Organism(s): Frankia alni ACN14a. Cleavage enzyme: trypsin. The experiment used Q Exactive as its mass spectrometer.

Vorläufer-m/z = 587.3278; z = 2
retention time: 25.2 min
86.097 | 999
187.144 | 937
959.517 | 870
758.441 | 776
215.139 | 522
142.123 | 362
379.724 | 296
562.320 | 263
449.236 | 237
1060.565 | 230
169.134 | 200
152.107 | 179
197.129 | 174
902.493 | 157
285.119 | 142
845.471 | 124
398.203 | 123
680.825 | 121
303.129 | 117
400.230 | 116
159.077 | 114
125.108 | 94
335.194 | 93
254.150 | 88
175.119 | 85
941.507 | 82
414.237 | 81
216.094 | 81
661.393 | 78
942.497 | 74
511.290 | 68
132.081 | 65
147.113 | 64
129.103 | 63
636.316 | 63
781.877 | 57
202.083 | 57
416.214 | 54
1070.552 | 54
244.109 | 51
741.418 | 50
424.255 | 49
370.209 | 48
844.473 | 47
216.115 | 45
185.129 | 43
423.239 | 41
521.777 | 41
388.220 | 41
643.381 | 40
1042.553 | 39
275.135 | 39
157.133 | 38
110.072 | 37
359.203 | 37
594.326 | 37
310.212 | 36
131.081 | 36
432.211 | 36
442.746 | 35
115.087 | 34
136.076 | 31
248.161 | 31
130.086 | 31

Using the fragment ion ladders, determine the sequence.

The uncharged mass of the precursor at m/z 587.3278 (2+) is 1172.641 Da.

Take water plus a proton (19.018) as the start and read the y series from the C-terminus:
y1 147.113: +128.095 = K
y2 248.161: +101.048 = T
y3 335.194: +87.033 = S
y4 449.236: +114.042 = N
y5 562.320: +113.084 = L/I
y6 661.393: +99.073 = V
y7 758.441: +97.048 = P
y8 845.471: +87.030 = S
y9 902.493: +57.022 = G
y10 959.517: +57.024 = G
y11 1060.565: +101.048 = T
From the last y ion to the whole peptide (MH+): 113.08 = L/I

b series, reading in from the N-terminus, initial value a proton (1.007):
b2 215.139: +214.132 = possibly L/I + T (order not shown)
b(n) 416.214: +201.075 = possibly N + S (order not shown)

The peptide matched here is LTGGSPVLNSTK; its mass is calculated as 1172.640 Da. Telling L from I takes more than these masses.

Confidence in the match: confident
Annotated peaks: 147.113 = y1 +K; 248.161 = y2 +T; 335.194 = y3 +S; 449.236 = y4 +N; 562.320 = y5 +L; 661.393 = y6 +V; 758.441 = y7 +P; 379.724 = y7++; 845.471 = y8 +S; 423.239 = y8++; 902.493 = y9 +G; 959.517 = y10 +G; 1060.565 = y11 +T; 215.139 = b2 +LT; 416.214 = b5 +GGS; 129.103 = y1-H2O; 130.086 = y1-NH3; 432.211 = y4-NH3; 643.381 = y6-H2O; 741.418 = y7-NH3; 414.237 = y8-H2O++; 442.746 = y9-H2O++; 941.507 = y10-H2O; 942.497 = y10-NH3; 1042.553 = y11-H2O; 521.777 = y11-H2O++; 197.129 = b2-H2O; 254.150 = b3-H2O; 398.203 = b5-H2O; 594.326 = b7-H2O; 187.144 = a2; 388.220 = a5; 131.081 = int. TG-CO; 159.077 = int. TG; 202.083 = int. NS; 285.119 = int. NST-H2O; 303.129 = int. NST; 310.212 = int. PVL; 424.255 = int. PVLN; 511.290 = int. PVLNS; 86.097 = L/I immonium